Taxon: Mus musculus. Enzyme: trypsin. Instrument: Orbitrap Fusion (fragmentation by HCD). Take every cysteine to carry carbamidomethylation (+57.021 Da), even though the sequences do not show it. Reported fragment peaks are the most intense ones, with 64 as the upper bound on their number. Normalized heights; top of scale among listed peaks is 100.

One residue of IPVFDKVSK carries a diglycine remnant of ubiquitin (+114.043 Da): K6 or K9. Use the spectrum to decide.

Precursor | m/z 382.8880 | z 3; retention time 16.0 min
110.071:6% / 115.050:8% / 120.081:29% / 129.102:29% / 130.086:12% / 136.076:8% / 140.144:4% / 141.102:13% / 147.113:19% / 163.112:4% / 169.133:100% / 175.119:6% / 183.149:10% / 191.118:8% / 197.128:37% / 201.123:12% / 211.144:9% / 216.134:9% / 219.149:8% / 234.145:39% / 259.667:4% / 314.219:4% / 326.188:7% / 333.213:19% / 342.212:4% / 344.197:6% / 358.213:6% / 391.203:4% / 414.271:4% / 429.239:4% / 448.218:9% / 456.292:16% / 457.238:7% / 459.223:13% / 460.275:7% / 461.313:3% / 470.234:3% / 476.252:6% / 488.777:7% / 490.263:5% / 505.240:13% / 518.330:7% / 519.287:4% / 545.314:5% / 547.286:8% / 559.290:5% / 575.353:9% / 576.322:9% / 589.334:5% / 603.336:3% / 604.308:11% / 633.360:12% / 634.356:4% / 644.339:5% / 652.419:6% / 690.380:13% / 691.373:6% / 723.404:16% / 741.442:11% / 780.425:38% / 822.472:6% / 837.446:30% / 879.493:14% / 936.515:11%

The answer is K6, corresponding to IPVFDK(gg)VSK. The signal assigned to y1 at 147.113, y2 at 234.145 and y3 at 333.213 is compatible with K6 and not with K9.

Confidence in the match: firm, 99%
Annotated peaks:
147.113  y1
234.145  y2
333.213  y3
575.353  y4
690.380  y5
837.446  y6
936.515  y7
211.144  b2
129.102  y1-H2O
130.086  y1-NH3
216.134  y2-H2O
183.149  a2
344.197  int(PVF)
457.238  int(DK(gg)V)
459.223  int(PVFD)
505.240  int(FDK(gg))
604.308  int(VFDK(gg))
120.081  immonium F